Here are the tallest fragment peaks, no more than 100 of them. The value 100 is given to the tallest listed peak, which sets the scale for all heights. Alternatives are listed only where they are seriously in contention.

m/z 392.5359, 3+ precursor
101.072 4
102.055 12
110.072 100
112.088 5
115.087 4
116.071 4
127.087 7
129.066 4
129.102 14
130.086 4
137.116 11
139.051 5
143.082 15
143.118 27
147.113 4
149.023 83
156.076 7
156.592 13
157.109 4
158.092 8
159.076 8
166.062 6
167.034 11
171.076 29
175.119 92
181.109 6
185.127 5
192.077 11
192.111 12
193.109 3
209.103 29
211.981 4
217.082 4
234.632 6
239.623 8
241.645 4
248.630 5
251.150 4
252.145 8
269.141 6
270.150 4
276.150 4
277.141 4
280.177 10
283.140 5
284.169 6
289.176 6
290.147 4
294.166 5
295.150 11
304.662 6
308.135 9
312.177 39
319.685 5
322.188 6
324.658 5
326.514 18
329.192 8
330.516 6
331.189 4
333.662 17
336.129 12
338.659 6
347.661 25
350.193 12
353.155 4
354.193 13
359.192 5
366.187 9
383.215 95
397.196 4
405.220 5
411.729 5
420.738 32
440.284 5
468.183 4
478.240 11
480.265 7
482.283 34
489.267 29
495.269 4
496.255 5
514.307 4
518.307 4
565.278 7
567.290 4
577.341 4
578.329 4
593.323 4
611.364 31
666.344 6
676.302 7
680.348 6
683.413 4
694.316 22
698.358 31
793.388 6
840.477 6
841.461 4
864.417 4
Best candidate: [Acetyl]-RHQTELGHR
Est. probability: 40%
Other candidates: none in contention
Precursor neutral mass: 1174.586 Da
Peaks accounted for: 101.072 -> immonium Q, 102.055 -> immonium E, 110.072 -> immonium H, 112.088 -> immonium R-NH3, 156.592 -> y2++, 157.109 -> y1-H2O, 158.092 -> y1-NH3, 175.119 -> y1, 241.645 -> y4++, 283.140 -> b4++, 294.166 -> y2-H2O, 295.150 -> y2-NH3, 312.177 -> y2, 338.659 -> b5-H2O++, 347.661 -> b5++, 482.283 -> y4, 565.278 -> b4, 593.323 -> y5-H2O, 676.302 -> b5-H2O, 694.316 -> b5, 864.417 -> b7

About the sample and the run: The material is from Homo sapiens. The sample: material: breast tumour tissue (FFPE) spiked with super-SILAC mix. The method of fragmentation was HCD.